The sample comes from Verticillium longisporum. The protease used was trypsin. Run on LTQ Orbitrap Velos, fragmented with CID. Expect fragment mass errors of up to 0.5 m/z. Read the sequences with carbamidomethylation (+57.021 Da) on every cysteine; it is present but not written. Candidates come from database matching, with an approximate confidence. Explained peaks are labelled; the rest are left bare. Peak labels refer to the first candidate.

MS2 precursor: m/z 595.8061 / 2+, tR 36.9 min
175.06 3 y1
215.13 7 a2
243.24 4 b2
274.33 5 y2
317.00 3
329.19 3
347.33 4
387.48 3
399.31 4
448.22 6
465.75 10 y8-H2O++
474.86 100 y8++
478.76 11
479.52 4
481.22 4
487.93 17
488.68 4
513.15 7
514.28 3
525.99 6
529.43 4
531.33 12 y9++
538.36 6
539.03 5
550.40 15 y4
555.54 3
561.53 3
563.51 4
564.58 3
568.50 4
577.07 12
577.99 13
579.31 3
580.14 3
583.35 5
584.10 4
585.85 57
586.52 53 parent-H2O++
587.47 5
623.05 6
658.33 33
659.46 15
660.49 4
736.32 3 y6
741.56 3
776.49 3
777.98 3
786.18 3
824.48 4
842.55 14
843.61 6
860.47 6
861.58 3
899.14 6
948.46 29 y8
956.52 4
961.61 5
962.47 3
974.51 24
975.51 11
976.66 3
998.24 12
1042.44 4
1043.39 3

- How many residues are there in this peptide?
  Its length is 10 residues.

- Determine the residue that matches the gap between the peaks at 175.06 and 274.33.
  Delta = 99.27; match: valine (V) (residue mass 99.07).

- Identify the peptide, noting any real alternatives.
  ELPDGEYLVR [99%]

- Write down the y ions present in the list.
  y1, y2, y4, y6, y8 and y9.

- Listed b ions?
  b2.

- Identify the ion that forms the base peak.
  m/z 474.86 is y8++: the last 8 residues (PDGEYLVR), charge 2+.